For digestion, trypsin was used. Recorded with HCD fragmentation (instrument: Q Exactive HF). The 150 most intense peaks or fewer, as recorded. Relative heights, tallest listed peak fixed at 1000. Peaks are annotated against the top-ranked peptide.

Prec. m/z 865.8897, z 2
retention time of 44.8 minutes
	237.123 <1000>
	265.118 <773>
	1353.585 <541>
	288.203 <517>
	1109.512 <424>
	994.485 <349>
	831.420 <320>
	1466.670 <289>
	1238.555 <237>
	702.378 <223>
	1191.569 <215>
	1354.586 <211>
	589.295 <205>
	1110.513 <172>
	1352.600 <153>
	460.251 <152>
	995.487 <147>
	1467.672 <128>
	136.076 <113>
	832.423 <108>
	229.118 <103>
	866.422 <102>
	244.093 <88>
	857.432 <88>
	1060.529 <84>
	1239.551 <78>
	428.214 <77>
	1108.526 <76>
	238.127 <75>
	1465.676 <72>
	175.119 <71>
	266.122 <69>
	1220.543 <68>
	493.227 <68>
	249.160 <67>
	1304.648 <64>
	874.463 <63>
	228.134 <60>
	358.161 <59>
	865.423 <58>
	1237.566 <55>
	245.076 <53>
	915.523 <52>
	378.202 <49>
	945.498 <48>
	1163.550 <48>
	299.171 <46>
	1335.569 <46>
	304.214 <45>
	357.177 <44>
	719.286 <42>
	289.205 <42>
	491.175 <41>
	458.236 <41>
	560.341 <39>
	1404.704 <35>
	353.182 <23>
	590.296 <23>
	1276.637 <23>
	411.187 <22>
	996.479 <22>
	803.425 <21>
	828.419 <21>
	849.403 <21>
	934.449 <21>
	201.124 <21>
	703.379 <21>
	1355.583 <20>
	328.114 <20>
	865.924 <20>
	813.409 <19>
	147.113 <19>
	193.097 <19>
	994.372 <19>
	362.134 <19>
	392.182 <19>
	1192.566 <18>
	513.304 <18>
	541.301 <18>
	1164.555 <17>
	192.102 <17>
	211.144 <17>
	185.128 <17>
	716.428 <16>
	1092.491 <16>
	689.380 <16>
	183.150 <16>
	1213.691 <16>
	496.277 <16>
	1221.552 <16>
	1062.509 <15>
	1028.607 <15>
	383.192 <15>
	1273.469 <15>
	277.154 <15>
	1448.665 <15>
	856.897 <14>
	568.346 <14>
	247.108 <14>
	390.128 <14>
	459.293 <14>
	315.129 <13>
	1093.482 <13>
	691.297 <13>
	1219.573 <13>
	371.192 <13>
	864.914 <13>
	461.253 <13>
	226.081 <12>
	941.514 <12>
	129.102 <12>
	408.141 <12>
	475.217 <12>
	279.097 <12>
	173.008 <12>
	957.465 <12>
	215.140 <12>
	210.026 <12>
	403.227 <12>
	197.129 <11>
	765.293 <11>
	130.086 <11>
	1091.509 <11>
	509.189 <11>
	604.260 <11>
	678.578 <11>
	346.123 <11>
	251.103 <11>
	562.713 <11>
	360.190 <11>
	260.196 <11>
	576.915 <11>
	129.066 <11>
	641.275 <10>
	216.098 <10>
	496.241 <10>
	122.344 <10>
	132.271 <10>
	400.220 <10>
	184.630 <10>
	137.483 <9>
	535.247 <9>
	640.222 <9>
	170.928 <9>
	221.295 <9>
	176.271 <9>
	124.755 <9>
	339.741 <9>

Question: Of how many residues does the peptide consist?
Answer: A total of 14 residues.

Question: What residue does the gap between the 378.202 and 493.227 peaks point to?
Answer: gap=115.025; residue=aspartate (D); residue mass=115.027

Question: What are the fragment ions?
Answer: 175.119 y1 +R, 288.203 y2 +L, 403.227 y3 +D, 460.251 y4 +G, 589.295 y5 +E, 702.378 y6 +I, 831.420 y7 +E, 994.485 y8 +Y, 1109.512 y9 +N[+0.9840], 1238.555 y10 +E, 1353.585 y11 +D, 1466.670 y12 +I, 265.118 b2 +TY, 378.202 b3 +I, 493.227 b4 +D, 813.409 y7-H2O, 1091.509 y9-H2O, 1092.491 y9-NH3, 1220.543 y10-H2O, 1335.569 y11-H2O, 1448.665 y12-H2O, 247.108 b2-H2O, 360.190 b3-H2O, 475.217 b4-H2O, 604.260 b5-H2O, 719.286 b6-H2O, 237.123 a2, 201.124 ID-CO internal, 229.118 ID internal, 245.076 DE internal, 249.160 YI-CO internal, 251.103 N[+0.9840]Y-CO internal, 277.154 YI internal, 279.097 N[+0.9840]Y internal, 358.161 IDE internal, 390.128 EN[+0.9840]Y-H2O internal, 392.182 YID internal, 408.141 EN[+0.9840]Y internal, 136.076 imm. Y, 238.127 a2 M+1, 266.122 b2 M+1, 289.205 y2 M+1, 461.253 y4 M+1, 590.296 y5 M+1, 703.379 y6 M+1, 832.423 y7 M+1, 995.487 y8 M+1, 1110.513 y9 M+1, 1221.552 y10-H2O M+1, 1239.551 y10 M+1, 1354.586 y11 M+1, 1355.583 y11 M+2, 1467.672 y12 M+1

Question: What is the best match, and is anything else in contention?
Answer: TYIDEN[+0.9840]YEIEGDLR
Probability: 99%

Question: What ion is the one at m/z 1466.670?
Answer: The signal at m/z 1466.670 is annotated y12: the last 12 residues (IDENYEIEGDLR), charge 1+.

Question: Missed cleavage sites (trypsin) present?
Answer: Count: 0.

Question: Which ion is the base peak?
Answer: Peak m/z 237.123 -> a2: the first 2 residues (TY), charge 1+, minus CO.

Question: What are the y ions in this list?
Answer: y1, y2, y3, y4, y5, y6, y7, y8, y9, y10, y11 and y12.